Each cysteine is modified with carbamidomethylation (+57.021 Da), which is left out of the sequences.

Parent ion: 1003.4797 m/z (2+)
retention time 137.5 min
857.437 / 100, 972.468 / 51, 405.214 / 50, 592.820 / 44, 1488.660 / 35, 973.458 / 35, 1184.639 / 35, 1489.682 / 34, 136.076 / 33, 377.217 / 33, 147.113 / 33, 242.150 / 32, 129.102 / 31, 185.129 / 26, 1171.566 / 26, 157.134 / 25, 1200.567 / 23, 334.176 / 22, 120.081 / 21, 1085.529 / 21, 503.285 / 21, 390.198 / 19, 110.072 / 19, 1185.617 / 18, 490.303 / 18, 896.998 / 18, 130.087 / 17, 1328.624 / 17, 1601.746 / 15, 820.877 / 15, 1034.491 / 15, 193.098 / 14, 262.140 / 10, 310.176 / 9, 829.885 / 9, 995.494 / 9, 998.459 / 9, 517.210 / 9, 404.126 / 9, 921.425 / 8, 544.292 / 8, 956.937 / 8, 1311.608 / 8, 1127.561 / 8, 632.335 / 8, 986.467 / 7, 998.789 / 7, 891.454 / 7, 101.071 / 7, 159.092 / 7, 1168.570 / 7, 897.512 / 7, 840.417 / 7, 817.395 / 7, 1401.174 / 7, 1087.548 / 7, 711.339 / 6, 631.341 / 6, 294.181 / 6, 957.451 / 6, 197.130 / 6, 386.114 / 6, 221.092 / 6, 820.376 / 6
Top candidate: AIGYICQDIDPEQLQDK
Confidence in the match: firm
PTMs: only the fixed ones
Precursor error: -0.7 ppm
Protein match: Importin subunit beta-1 (KPNB1, Q14974)
Residues: 153-169
Species: Homo sapiens
Peak labels:
857.437 / 100 y7, 972.468 / 51 y8, 405.214 / 50 b4, 592.820 / 44 n/a, 1488.660 / 35 y12, 973.458 / 35 n/a, 1184.639 / 35 n/a, 1489.682 / 34 n/a, 136.076 / 33 immonium Y, 377.217 / 33 a4, 147.113 / 33 y1, 242.150 / 32 b3, 129.102 / 31 y1-H2O, 185.129 / 26 b2, 1171.566 / 26 n/a, 157.134 / 25 a2, 1200.567 / 23 y10, 334.176 / 22 internal IGY, 120.081 / 21 n/a, 1085.529 / 21 n/a, 503.285 / 21 y4, 390.198 / 19 y3, 110.072 / 19 n/a, 1185.617 / 18 n/a, 490.303 / 18 n/a, 896.998 / 18 n/a, 130.087 / 17 y1-NH3, 1328.624 / 17 y11, 1601.746 / 15 y13, 820.877 / 15 n/a, 1034.491 / 15 b9, 193.098 / 14 internal GY-CO, 262.140 / 10 y2, 310.176 / 9 n/a, 829.885 / 9 n/a, 995.494 / 9 n/a, 998.459 / 9 n/a, 517.210 / 9 internal ICQD, 404.126 / 9 internal CQD, 921.425 / 8 b8, 544.292 / 8 n/a, 956.937 / 8 n/a, 1311.608 / 8 y11-NH3, 1127.561 / 8 n/a, 632.335 / 8 n/a, 986.467 / 7 n/a, 998.789 / 7 n/a, 891.454 / 7 n/a, 101.071 / 7 immonium Q, 159.092 / 7 n/a, 1168.570 / 7 n/a, 897.512 / 7 n/a, 840.417 / 7 y7-NH3, 817.395 / 7 n/a, 1401.174 / 7 n/a, 1087.548 / 7 n/a, 711.339 / 6 n/a, 631.341 / 6 y5, 294.181 / 6 n/a, 957.451 / 6 n/a, 197.130 / 6 n/a, 386.114 / 6 n/a, 221.092 / 6 internal GY, 820.376 / 6 n/a

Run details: The analysed material came from Homo sapiens. Sample conditions: method: Q Exactive, LC-MS/MS. Fragmentation method: HCD.